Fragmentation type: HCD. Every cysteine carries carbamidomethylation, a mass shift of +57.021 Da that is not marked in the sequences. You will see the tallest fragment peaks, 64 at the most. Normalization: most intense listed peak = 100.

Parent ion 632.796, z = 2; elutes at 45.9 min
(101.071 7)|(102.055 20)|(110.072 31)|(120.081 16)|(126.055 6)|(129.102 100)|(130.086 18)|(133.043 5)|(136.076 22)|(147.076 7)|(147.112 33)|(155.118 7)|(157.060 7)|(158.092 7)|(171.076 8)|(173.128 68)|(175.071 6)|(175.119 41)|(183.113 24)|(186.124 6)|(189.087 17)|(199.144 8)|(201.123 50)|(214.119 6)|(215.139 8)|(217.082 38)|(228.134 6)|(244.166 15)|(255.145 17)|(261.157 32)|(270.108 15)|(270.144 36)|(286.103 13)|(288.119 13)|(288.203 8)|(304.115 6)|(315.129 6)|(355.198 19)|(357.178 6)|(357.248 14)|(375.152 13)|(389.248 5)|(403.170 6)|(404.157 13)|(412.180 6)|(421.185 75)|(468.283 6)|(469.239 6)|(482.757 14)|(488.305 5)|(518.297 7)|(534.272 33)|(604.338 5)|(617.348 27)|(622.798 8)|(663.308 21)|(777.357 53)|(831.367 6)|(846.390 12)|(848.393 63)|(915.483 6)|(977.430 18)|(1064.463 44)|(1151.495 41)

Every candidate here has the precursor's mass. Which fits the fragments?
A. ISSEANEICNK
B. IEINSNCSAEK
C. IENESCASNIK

A, sequence ISSEANEICNK. Totals of matched b and y ions: 11 for A, 3 for B and 3 for C.

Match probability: 99%
Fragment annotation: 147.11 (y_1), 261.16 (y_2), 421.19 (y_3), 534.27 (y_4), 663.31 (y_5), 777.36 (y_6), 848.39 (y_7), 977.43 (y_8), 1064.46 (y_9), 1151.50 (y_10), 201.12 (b_2), 129.10 (y_1-H2O), 130.09 (y_1-NH3), 404.16 (y_3-NH3), 831.37 (y_7-NH3), 183.11 (b_2-H2O), 270.14 (b_3-H2O), 173.13 (a_2), 147.08 (int SS-CO), 157.06 (int SS-H2O), 175.07 (int SS), 189.09 (int SE-CO), 217.08 (int SE), 270.11 (int SEA-H2O), 286.10 (int SSE-H2O), 288.12 (int SEA), 304.12 (int SSE), 315.13 (int EAN), 357.18 (int NEI), 375.15 (int SSEA), 102.06 (imm. E), 133.04 (imm. C(cam))